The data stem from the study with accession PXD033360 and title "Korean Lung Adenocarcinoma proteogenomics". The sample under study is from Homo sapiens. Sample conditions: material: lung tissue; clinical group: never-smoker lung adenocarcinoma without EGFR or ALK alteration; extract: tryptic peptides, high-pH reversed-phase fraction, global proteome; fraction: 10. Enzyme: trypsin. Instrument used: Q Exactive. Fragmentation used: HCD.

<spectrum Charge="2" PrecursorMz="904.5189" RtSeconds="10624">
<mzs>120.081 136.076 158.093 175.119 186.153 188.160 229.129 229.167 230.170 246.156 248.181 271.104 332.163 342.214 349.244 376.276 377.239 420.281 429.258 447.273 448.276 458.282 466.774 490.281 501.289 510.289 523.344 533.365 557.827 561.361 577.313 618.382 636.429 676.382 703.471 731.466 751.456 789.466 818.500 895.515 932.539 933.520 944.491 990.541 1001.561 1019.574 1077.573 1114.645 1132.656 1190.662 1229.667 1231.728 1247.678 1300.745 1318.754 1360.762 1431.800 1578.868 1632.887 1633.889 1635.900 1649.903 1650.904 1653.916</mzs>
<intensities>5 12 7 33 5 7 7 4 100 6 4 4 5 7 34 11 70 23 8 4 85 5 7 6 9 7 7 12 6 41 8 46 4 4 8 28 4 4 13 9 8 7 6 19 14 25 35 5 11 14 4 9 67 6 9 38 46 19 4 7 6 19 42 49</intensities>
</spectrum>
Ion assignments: 120.08 (Imm-F), 158.09 (y1-NH3), 175.12 (y1), 229.13 (y2-NH3), 230.17 (whole tag), 246.16 (y2), 332.16 (int. SML), 342.21 (y3-NH3), 349.24 (a1), 377.24 (b1), 420.28 (a2), 448.28 (b2), 490.28 (y4), 533.37 (a3), 561.36 (b3), 577.31 (y5), 618.38 (b4), 676.38 (y6), 703.47 (a5), 731.47 (b5), 789.47 (y7), 818.50 (b6), 895.52 (parent-H2O²⁺), 932.54 (b8), 933.52 (y9), 990.54 (y10), 1001.56 (b9-H2O), 1019.57 (b9), 1077.57 (y11), 1114.65 (b10-H2O), 1132.66 (b10), 1190.66 (y12), 1229.67 (y13-H2O), 1231.73 (b11), 1247.68 (y13), 1300.75 (b12-H2O), 1318.75 (b12), 1360.76 (y14), 1431.80 (y15)
Best match: (tmt)-FALGLSGGSLVSMLAR
Confidence in the match: confident
PTMs: a TMT 6/10/11-plex tag on the N-terminus
Chemical formula: C78[13C]4H139N20[15N]O22S
Calculated mass: 1807.0229 Da
Precursor error: +0.2 ppm
Intensity explained: 77%
Bonds covered: 14 of 15
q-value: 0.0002
Source protein: 6-phosphogluconolactonase (PGLS, O95336)
Position in protein: 41-56
Taxon: Homo sapiens
Measured neutral mass: 1807.023 Da
Residues whose order the peaks leave open: M13-L14